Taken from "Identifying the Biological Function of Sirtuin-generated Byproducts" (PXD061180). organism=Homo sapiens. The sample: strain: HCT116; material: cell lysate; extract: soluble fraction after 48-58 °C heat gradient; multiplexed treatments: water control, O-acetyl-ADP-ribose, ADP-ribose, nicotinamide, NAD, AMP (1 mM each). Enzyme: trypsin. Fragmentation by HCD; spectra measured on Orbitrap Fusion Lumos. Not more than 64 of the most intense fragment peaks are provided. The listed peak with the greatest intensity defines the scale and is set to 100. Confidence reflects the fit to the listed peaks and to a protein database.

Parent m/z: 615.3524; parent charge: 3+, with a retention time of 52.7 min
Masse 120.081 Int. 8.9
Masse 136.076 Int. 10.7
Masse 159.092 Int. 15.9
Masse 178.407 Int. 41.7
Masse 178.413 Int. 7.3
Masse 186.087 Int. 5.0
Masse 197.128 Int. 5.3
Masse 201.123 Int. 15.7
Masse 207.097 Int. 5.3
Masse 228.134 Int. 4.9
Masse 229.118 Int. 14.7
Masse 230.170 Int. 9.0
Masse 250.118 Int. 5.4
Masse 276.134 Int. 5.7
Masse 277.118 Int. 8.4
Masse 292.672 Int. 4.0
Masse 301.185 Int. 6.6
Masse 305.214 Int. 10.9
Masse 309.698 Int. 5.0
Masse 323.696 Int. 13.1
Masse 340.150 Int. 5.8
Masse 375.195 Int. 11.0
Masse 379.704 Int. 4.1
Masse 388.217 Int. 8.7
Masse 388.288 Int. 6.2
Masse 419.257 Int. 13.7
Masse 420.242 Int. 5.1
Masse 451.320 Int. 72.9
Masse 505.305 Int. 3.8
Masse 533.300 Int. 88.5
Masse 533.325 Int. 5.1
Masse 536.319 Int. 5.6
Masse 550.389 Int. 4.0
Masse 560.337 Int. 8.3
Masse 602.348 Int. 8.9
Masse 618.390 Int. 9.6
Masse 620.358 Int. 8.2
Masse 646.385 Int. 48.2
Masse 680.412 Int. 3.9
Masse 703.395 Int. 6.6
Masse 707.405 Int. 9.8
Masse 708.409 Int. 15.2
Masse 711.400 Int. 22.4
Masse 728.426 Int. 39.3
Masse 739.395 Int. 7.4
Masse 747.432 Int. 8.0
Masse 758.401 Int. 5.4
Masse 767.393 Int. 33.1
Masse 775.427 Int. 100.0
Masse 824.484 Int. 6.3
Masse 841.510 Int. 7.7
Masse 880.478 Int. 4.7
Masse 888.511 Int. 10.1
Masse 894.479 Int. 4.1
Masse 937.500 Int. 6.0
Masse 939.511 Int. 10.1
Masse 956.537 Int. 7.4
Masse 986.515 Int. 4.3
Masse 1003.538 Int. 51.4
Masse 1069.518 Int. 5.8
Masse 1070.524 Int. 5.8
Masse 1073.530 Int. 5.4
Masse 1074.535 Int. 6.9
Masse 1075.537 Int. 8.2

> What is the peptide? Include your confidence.
1. [+304.2071]-NNLEIDLNYK[+304.2071] 0.99

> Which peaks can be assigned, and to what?
136.076 immonium Y
201.123 internal ID-CO
228.134 internal NL
229.118 internal ID
305.214 whole tag
419.257 b1
451.320 y1
505.305 a2
533.300 b2
618.390 a3
646.385 b3
711.400 y3-NH3
728.426 y3
747.432 a4
758.401 b4-NH3
775.427 b4
824.484 y4-NH3
841.510 y4
888.511 b5
939.511 y5-NH3
956.537 y5
986.515 b6-NH3
1003.538 b6

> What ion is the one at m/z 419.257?
mz=419.257; ion=b1; description=the first residue (N), charge 1+

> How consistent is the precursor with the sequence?
By calculation the m/z is 615.3518, which means an error of +0.9 ppm.

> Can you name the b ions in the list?
b1, b2, b3, b4, b5 and b6.